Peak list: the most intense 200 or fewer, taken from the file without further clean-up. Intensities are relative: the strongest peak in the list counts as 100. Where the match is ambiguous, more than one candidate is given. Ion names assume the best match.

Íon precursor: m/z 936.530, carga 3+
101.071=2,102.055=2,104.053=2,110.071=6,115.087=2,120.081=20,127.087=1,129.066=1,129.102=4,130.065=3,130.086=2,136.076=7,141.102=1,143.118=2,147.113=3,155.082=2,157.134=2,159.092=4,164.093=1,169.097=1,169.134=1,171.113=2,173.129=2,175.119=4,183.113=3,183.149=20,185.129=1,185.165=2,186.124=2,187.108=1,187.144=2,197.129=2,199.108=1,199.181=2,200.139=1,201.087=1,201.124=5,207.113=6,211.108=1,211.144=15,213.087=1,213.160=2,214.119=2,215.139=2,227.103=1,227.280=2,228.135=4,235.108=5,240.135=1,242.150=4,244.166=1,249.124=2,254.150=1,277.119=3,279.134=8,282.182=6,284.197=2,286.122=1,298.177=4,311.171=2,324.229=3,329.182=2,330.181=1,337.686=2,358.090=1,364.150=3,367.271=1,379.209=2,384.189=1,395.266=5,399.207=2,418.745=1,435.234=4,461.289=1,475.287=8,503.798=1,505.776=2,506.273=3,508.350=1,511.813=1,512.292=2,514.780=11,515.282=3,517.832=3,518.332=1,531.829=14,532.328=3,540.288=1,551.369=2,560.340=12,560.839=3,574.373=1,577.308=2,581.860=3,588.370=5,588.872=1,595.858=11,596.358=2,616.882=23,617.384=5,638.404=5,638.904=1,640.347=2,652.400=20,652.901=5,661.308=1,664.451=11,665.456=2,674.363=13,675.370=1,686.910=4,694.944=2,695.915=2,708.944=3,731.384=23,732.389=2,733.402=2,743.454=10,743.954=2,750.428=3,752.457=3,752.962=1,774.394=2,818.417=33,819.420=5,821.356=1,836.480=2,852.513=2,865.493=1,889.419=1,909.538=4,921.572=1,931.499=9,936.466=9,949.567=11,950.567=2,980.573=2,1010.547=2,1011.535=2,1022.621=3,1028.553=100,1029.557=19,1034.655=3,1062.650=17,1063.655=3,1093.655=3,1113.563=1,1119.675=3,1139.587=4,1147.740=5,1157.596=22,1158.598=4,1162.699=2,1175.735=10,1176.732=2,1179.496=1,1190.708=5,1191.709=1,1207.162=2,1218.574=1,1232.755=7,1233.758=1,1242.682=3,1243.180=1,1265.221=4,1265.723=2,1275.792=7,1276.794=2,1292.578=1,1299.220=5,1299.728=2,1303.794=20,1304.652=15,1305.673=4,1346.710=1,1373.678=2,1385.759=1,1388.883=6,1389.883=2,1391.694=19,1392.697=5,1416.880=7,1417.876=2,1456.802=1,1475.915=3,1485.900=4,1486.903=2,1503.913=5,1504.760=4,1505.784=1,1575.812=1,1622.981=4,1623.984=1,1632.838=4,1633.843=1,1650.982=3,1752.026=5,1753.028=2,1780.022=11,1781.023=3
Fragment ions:
279.134 y2 +PY
435.234 y3 +R
506.273 y4 +A
577.308 y5 +A
674.363 y6 +P
337.686 y6++
731.384 y7 +G
818.417 y8 +S
931.499 y9 +L
1028.553 y10 +P
514.780 y10++
1157.596 y11 +E
1391.694 y13 +SF
1575.812 y15 +AL
1632.838 y16 +G
1207.162 y23++
1242.682 y24++ +A
1299.220 y25++ +L
211.144 b2 +LP
324.229 b3 +L
395.266 b4 +A
508.350 b5 +L
664.451 b6 +R
949.567 b9 +PGM
475.287 b9++
1062.650 b10 +L
531.829 b10++
1175.735 b11 +I
588.370 b11++
1232.755 b12 +G
616.882 b12++
1303.794 b13 +A
652.400 b13++
1416.880 b14 +L
708.944 b14++
1503.913 b15 +S
752.457 b15++
1650.982 b16 +F
1780.022 b17 +E
1265.221 b25++
1010.547 y10-H2O
1011.535 y10-NH3
505.776 y10-H2O++
1139.587 y11-H2O
1373.678 y13-H2O
1485.900 b15-H2O
743.454 b15-H2O++
183.149 a2
367.271 a4
921.572 a9
1034.655 a10
1147.740 a11
1275.792 a13
1388.883 a14
1475.915 a15
1622.981 a16
1752.026 a17
101.071 int(GA-CO)
127.087 int(PG-CO)
129.066 int(GA)
141.102 int(PA-CO)
143.118 int(IG-CO)
155.082 int(PG)
157.134 int(LA-CO)
169.097 int(PA)
171.113 int(IG)
173.129 int(LS-CO)
183.113 int(LS-H2O)
185.129 int(LA)
199.108 int(EP-CO)
201.124 int(LS)
207.113 int(SF-CO)
227.103 int(EP)
235.108 int(SF)
240.135 int(PAA)
242.150 int(IGA)
249.124 int(FE-CO)
277.119 int(FE)
282.182 int(PLA)
284.197 int(LIG)
286.122 int(PGM)
298.177 int(PLS)
329.182 int(GALS)
364.150 int(SFE)
399.207 int(PGML)
512.292 int(PGMLI)
551.369 int(PLALR)
102.055 imm. E
104.053 imm. M
120.081 imm. F
136.076 imm. Y
515.282 y10++ isotope
532.328 b10++ isotope
588.872 b11++ isotope
617.384 b12++ isotope
652.901 b13++ isotope
665.456 b6 isotope
675.370 y6 isotope
732.389 y7 isotope
743.954 b15-H2O++ isotope
752.962 b15++ isotope
819.420 y8 isotope
950.567 b9 isotope
1029.557 y10 isotope
1063.655 b10 isotope
1158.598 y11 isotope
1176.732 b11 isotope
1233.758 b12 isotope
1243.180 y24++ isotope
1265.723 b25++ isotope
1276.794 a13 isotope
1299.728 y25++ isotope
1389.883 a14 isotope
1392.697 y13 isotope
1417.876 b14 isotope
1486.903 b15-H2O isotope
1623.984 a16 isotope
1633.843 y16 isotope
1753.028 a17 isotope
1781.023 b17 isotope
Leading candidate: LPLALRPGMLIGALSFEPLSGPAARPY
Probability correct: 99%
Elemental formula: C131H211N33O33S
Calculated mass: 2806.5568 Da
Matched intensity: 78%
Neutral mass: 2806.568 Da

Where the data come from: Cleavage enzyme: trypsin. Spectra were acquired by HCD fragmentation.